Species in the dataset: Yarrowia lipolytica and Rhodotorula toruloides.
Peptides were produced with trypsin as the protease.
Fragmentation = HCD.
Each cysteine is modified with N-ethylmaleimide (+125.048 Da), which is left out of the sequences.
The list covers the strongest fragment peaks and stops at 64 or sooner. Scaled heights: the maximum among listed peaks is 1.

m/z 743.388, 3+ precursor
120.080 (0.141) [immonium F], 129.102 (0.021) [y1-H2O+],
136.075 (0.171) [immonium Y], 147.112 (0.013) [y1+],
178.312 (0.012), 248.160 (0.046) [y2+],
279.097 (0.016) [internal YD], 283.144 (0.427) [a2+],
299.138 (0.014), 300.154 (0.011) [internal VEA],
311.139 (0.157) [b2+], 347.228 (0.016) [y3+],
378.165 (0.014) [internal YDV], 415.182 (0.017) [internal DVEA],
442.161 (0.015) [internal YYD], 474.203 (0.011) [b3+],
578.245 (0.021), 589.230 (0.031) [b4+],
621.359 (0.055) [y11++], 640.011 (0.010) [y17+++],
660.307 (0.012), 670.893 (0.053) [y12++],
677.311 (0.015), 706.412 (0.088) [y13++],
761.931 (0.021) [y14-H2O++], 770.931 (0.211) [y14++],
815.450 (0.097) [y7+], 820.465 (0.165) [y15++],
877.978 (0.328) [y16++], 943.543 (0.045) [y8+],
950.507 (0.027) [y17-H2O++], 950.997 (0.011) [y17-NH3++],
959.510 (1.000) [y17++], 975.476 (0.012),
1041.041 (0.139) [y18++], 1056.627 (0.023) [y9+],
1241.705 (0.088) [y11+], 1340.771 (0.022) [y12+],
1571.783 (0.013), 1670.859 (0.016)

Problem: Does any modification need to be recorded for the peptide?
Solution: None.

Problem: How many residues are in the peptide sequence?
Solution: A total of 19 residues.

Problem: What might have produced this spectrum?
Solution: FYYDVEAVGQLKPEEIVTK
Est. probability: 99%
Competing matches: nothing close